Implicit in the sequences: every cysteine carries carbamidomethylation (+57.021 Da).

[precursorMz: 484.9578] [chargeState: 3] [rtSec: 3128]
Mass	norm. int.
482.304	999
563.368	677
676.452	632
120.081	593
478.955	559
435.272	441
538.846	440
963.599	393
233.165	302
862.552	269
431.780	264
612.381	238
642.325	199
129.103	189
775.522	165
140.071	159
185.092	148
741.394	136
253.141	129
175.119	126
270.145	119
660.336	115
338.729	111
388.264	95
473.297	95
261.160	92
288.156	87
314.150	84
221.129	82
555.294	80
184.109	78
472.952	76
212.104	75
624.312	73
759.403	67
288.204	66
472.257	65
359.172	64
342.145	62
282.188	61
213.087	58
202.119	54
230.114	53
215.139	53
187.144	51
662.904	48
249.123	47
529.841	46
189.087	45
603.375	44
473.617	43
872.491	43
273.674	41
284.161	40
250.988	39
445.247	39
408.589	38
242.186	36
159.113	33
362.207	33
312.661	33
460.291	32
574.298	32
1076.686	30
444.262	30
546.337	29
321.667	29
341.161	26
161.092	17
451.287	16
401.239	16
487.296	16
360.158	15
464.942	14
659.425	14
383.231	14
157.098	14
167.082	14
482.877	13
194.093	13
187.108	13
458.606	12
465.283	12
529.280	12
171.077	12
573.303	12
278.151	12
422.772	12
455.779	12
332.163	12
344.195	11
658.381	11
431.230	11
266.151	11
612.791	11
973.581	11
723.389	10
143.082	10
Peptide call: QTFITSVIKFLR
How sure: 99%
Modified residues: none
Monoisotopic mass: 1451.8500 Da
Explained intensity: 80%
Taxon: Homo sapiens
Order not fixed by the main ion series: none
Peak annotations:
120.081	Imm-F
159.113	int SV-28
161.092	int TS-28
171.077	int TS-18
175.119	y1
187.108	int SV
187.144	int IT-28
189.087	int TS
202.119	a2
212.104	b2-18
213.087	b2-17
215.139	int IT
221.129	int TF-28
230.114	b2
233.165	int FI-28
242.186	int IK
249.123	int TF
261.160	int FI
270.145	int TSV-18
273.674	y4-17(2+)
282.188	y4(2+)
288.156	int TSV
288.204	y2
338.729	y5(2+)
344.195	int TFI-18
359.172	b3-18
360.158	b3-17
362.207	int TFI
388.264	y6(2+)
401.239	int ITSV
408.589	y10(3+)
422.772	y7-18(2+)
431.780	y7(2+)
435.272	y3
472.257	b4-18
473.297	y8-18(2+)
478.955	precursor-18(3+)
482.304	y8(2+)
529.841	y9-18(2+)
538.846	y9(2+)
546.337	y4-17
563.368	y4
573.303	b5-18
603.375	y10-18(2+)
612.381	y10(2+)
659.425	y5-17
660.336	b6-18
662.904	y11(2+)
676.452	y5
759.403	b7-18
775.522	y6
862.552	y7
872.491	b8-18
963.599	y8
1076.686	y9

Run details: Origin (species): Homo sapiens. Proteins were proteolysed with trypsin. Fragmentation was done with HCD.